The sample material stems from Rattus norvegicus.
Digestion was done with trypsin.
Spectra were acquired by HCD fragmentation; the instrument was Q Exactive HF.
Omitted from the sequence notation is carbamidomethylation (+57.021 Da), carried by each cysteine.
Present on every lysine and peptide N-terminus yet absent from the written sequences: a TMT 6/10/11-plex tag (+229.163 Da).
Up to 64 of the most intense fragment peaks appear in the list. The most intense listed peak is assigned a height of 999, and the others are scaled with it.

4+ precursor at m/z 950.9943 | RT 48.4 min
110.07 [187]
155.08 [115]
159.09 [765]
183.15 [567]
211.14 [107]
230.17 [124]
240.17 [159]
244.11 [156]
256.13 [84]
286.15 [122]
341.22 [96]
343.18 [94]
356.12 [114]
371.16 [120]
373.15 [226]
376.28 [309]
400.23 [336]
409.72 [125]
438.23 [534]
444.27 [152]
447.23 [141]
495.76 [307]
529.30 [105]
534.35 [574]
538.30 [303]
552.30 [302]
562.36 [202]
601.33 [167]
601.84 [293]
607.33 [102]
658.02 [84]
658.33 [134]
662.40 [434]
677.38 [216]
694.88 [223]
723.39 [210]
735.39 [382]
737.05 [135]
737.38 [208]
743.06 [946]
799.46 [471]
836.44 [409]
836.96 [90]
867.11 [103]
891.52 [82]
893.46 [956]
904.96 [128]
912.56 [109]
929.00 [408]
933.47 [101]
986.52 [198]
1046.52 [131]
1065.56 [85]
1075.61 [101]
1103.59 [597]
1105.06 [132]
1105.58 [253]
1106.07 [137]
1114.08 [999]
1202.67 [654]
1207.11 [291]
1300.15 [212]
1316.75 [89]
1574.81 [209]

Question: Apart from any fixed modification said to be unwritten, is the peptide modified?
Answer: Yes. To report: deamidation on N16.

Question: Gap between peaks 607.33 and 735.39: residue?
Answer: Here the gap is 128.06, a match for glutamine (Q) with its residue mass of 128.06.

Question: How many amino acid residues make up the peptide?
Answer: Number of residues: 30.

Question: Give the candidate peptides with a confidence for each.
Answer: VDYQTGPIVWGEPGTN[+0.9840]GQHAFYQLIHQGTK
Match probability: 95%

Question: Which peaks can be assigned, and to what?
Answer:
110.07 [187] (imm. H)
155.08 [115] (int(GP))
159.09 [765] (imm. W)
183.15 [567] (int(PI-CO))
211.14 [107] (int(PI))
230.17 [124] (intact tag)
240.17 [159] (unknown)
244.11 [156] (int(WG))
256.13 [84] (int(TGP))
286.15 [122] (int(VW))
341.22 [96] (unknown)
343.18 [94] (int(VWG))
356.12 [114] (unknown)
371.16 [120] (int(PGTN[+0.9840]))
373.15 [226] (int(WGE))
376.28 [309] (y1)
400.23 [336] (y5²⁺)
409.72 [125] (unknown)
438.23 [534] (unknown)
444.27 [152] (b2)
447.23 [141] (unknown)
495.76 [307] (unknown)
529.30 [105] (unknown)
534.35 [574] (y3)
538.30 [303] (unknown)
552.30 [302] (unknown)
562.36 [202] (unknown)
601.33 [167] (unknown)
601.84 [293] (unknown)
607.33 [102] (b3)
658.02 [84] (y15³⁺)
658.33 [134] (unknown)
662.40 [434] (y4)
677.38 [216] (unknown)
694.88 [223] (unknown)
723.39 [210] (unknown)
735.39 [382] (b4)
737.05 [135] (unknown)
737.38 [208] (unknown)
743.06 [946] (y18³⁺)
799.46 [471] (y5)
836.44 [409] (b5)
836.96 [90] (unknown)
867.11 [103] (y21³⁺)
891.52 [82] (unknown)
893.46 [956] (b6)
904.96 [128] (unknown)
912.56 [109] (y6)
929.00 [408] (y14²⁺)
933.47 [101] (unknown)
986.52 [198] (y15²⁺)
1046.52 [131] (unknown)
1065.56 [85] (y17²⁺)
1075.61 [101] (unknown)
1103.59 [597] (b8)
1105.06 [132] (unknown)
1105.58 [253] (unknown)
1106.07 [137] (unknown)
1114.08 [999] (y18²⁺)
1202.67 [654] (b9)
1207.11 [291] (y20²⁺)
1300.15 [212] (y21²⁺)
1316.75 [89] (y9)
1574.81 [209] (b12)

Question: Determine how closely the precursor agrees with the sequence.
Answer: Theoretical m/z = 950.9914, thus error = +3.1 ppm.

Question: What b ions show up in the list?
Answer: b2, b3, b4, b5, b6, b8, b9 and b12.

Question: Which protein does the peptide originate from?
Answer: Glucose-6-phosphate isomerase (Gpi, Q6P6V0), residues 371 to 400.

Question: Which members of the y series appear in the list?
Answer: y1, y3, y4, y5, y6, y9, y14, y15, y17, y18, y20 and y21.